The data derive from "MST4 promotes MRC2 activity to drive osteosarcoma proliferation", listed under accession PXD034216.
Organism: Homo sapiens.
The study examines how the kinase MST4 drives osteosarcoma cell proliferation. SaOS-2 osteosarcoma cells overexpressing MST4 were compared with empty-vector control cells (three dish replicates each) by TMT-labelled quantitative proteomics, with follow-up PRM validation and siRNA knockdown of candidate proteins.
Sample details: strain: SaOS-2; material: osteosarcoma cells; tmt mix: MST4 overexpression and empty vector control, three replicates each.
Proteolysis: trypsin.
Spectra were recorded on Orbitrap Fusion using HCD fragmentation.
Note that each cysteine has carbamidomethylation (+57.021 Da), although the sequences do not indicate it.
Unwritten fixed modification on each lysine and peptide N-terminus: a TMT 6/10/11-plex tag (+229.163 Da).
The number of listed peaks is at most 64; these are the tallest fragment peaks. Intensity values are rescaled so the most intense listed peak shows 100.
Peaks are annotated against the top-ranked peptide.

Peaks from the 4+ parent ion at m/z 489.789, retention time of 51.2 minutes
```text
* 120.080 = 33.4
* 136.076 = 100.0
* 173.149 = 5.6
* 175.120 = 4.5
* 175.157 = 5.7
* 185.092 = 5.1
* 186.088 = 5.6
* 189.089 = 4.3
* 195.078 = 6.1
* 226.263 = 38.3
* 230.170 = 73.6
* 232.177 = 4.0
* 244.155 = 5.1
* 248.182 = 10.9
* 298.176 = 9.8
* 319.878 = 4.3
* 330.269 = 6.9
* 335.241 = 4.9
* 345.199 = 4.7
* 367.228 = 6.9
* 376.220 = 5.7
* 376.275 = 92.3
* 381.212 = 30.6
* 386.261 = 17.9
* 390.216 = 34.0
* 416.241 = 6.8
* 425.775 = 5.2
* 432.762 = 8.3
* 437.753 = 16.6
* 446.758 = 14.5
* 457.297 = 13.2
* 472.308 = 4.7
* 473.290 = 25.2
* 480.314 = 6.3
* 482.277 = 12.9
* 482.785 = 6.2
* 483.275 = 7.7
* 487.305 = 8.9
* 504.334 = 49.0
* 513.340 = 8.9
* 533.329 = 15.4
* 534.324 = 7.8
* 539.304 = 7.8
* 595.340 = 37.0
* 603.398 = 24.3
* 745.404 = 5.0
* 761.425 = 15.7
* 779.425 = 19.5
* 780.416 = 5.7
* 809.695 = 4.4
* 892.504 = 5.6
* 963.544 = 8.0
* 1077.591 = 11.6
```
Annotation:
- 136.076: Imm-Y
- 185.092: PS internal
- 186.088: AN internal
- 230.170: cleaved tag
- 244.155: y2-NH3^2+
- 298.176: b3^2+
- 367.228: b1
- 376.220: YLV internal
- 376.275: y1
- 381.212: b5-H2O^2+
- 390.216: b5^2+
- 437.753: b6-H2O^2+
- 446.758: b6^2+
- 480.314: b2
- 482.277: b7^2+
- 487.305: y2-NH3
- 504.334: y2
- 539.304: b8^2+
- 595.340: b3
- 603.398: y3
- 779.425: b5
- 892.504: b6
- 963.544: b7
- 1077.591: b8
Proposed peptide: HLDPSLANYLVQK [confident, 99%]
Elemental formula: C84[13C]8H148N20[15N]2O24
Calculated mass: 1955.1246 Da
Share of listed intensity explained: 67%
Backbone bonds with an ion: 10 of 12
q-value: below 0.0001
Taxon: Homo sapiens
Measured neutral mass: 1955.127 Da
Order not fixed by the main ion series: P4-S5, Y9-L10